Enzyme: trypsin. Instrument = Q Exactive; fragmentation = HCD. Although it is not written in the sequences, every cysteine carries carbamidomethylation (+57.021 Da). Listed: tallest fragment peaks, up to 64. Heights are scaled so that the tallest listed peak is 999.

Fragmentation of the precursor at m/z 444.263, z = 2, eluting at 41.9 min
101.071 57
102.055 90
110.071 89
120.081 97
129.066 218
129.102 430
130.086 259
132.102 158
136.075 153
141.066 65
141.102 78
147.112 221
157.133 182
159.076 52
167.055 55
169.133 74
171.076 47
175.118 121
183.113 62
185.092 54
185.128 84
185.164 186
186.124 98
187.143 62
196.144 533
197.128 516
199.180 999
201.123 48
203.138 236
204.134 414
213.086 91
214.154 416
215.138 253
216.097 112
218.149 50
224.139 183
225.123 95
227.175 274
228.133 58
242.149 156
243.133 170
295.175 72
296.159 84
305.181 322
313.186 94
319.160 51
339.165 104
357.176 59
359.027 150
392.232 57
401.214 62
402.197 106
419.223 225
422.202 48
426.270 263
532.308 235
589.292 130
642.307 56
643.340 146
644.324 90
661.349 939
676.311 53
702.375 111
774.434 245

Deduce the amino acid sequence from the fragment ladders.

Taking the precursor at m/z 444.263 with its charge of 2+, we get a neutral mass of 886.511 Da.

y series, reading in from the C-terminus, initial value water plus a proton (19.018):
y1 147.112: +128.094 = K
y2 204.134: +57.022 = G
y3 305.181: +101.047 = T
y4 419.223: +114.042 = N
y5 532.308: +113.085 = L/I
y6 661.349: +129.041 = E
y7 774.434: +113.085 = L/I
From the end of the y ladder to the whole peptide (MH+): 113.08 = L/I

Calculated mass 886.512 Da; matched peptide LLELNTGK. Caveat: nothing in these steps tells L from I.

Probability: 0.99
Identified fragments: 102.055 -> imm(E); 129.102 -> y(1)-H2O+; 130.086 -> y(1)-NH3+; 141.066 -> int. TG-H2O; 147.112 -> y(1)+; 159.076 -> int. TG; 186.124 -> y(2)-H2O+; 199.180 -> a(2)+; 204.134 -> y(2)+; 215.138 -> int. LE-CO; 216.097 -> int. NT; 225.123 -> int. LE-H2O; 227.175 -> b(2)+; 228.133 -> int. LN; 243.133 -> int. LE; 305.181 -> y(3)+; 339.165 -> int. ELN-H2O; 357.176 -> int. ELN; 401.214 -> y(4)-H2O+; 402.197 -> y(4)-NH3+; 419.223 -> y(4)+; 532.308 -> y(5)+; 643.340 -> y(6)-H2O+; 644.324 -> y(6)-NH3+; 661.349 -> y(6)+; 774.434 -> y(7)+